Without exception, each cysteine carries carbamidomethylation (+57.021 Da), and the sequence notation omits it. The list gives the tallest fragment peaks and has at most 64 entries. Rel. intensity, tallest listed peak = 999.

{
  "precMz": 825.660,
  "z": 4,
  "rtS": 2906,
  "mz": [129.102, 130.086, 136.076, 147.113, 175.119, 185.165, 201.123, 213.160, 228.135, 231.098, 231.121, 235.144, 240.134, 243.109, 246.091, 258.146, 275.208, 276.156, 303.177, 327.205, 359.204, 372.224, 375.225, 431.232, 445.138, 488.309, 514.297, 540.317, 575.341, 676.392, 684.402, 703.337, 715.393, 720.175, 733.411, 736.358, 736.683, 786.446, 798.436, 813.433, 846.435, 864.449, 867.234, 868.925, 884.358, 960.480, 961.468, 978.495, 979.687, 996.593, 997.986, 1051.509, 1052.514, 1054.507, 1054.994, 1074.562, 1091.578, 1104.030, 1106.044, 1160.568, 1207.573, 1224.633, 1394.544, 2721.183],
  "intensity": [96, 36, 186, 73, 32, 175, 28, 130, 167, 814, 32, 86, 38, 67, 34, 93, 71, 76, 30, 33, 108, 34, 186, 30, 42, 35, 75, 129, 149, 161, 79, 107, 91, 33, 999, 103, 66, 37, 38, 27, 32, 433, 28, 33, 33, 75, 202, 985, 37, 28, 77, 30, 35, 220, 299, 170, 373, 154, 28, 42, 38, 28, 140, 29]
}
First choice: [+42.0106]-KYVAVNLATSHPHYDEAGNVLNMGTSIVEK
Confidence: 90%
Modified residues: acetylation on the N-terminus
Monoisotopic mass: 3298.6292 Da
Bonds covered: 11 of 29
Protein match: Beta,beta-carotene 15,15'-dioxygenase (BCO1, Q9HAY6)
Protein's organism: Homo sapiens
Neutral mass: 3298.611 Da
What each peak is: y7 733.411; y9 978.495; y8 864.449; y10 1091.578; y9-17 961.468; y3 375.225; Y immonium 136.076; int VL-28 185.165; y10-17 1074.562; int NL 228.135; y6 676.392; y5 575.341; int VL 213.160; b6^2+ 359.204; y1-18 129.102; y2-18 258.146; y7-18 715.393; y2 276.156; y9-18 960.480; y1 147.113; int AGN 243.109; y1-17 130.086; y4 488.309; int NM 246.091; int VNL 327.205; y8-18 846.435; int SI 201.123

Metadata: This sample is of Homo sapiens origin. For digestion, trypsin was used. MS/MS fragmentation: HCD.